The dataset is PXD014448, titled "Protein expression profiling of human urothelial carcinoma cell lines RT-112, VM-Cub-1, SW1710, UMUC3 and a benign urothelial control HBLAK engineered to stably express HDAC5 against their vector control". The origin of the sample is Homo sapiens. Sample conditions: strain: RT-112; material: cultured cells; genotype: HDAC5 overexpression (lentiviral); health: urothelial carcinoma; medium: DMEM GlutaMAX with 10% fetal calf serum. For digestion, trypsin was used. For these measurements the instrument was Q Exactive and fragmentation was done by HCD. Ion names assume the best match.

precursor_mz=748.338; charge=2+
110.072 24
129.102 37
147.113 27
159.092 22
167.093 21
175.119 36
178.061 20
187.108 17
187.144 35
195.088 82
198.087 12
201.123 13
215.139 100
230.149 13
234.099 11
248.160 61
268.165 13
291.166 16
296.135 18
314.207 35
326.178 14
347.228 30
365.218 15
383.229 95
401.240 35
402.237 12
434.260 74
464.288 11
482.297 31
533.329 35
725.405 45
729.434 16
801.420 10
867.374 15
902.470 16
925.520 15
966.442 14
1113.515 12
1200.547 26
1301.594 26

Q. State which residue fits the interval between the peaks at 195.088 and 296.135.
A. Measured gap 101.047 versus residue mass 101.048: a match to threonine (T).

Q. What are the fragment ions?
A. 175.119 [y1 +R]; 867.374 [y7]; 966.442 [y8 +V]; 1113.515 [y9 +F]; 1200.547 [y10 +S]; 1301.594 [y11 +T]; 195.088 [b2 +GH]; 296.135 [b3 +T]; 167.093 [a2]; 110.072 [immonium H]

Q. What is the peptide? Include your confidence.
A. {"GHTSFVNSC(+57.02)YPAR": "very high, 99%"}

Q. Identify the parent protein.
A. U5 small nuclear ribonucleoprotein 40 kDa protein (SNRNP40, Q96DI7), residues 149 to 161.